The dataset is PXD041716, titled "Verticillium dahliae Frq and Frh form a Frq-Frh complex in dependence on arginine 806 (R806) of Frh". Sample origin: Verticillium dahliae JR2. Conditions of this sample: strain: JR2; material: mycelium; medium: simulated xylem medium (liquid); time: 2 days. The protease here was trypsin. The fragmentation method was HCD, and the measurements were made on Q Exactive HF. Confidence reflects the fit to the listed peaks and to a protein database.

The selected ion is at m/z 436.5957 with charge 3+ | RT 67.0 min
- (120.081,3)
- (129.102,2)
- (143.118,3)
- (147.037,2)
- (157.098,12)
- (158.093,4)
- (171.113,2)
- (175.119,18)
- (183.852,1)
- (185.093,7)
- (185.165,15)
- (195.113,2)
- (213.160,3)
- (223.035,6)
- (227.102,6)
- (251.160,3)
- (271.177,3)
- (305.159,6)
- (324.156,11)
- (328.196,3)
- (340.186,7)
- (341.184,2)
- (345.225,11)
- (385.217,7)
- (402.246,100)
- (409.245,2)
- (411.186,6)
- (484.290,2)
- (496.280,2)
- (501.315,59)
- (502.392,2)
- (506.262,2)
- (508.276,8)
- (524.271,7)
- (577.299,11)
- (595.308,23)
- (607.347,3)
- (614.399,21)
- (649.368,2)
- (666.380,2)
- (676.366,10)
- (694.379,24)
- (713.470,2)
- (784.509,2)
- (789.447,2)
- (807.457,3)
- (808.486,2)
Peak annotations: {"internal AV-28": 143.118, "a2": 157.098, "y1-17": 158.093, "internal AV": 171.113, "y1": 175.119, "b2": 185.093, "internal VL-28": 185.165, "internal PP": 195.113, "internal VL": 213.160, "internal PE": 227.102, "y5(2+)": 251.160, "y2-17": 271.177, "internal PPE": 324.156, "y3-17": 328.196, "internal PEL": 340.186, "y3": 345.225, "y4-17": 385.217, "y4": 402.246, "b4": 411.186, "y5-17": 484.290, "a5": 496.280, "y5": 501.315, "b5-18": 506.262, "internal PPELA": 508.276, "b5": 524.271, "b6-18": 577.299, "b6": 595.308, "internal PPELAV": 607.347, "y6": 614.399, "a7": 666.380, "b7-18": 676.366, "b7": 694.379, "y7": 713.470, "y8": 784.509, "b8-18": 789.447, "b8": 807.457}
ID: SPPELAVLVGGLR 0.99
Modifications: none; Theoretical neutral mass: 1306.7609 Da; Bonds covered: 9 of 12; Taxon: Verticillium dahliae; Stretches of unproven order: S1-P2, P3-E4, G11-L12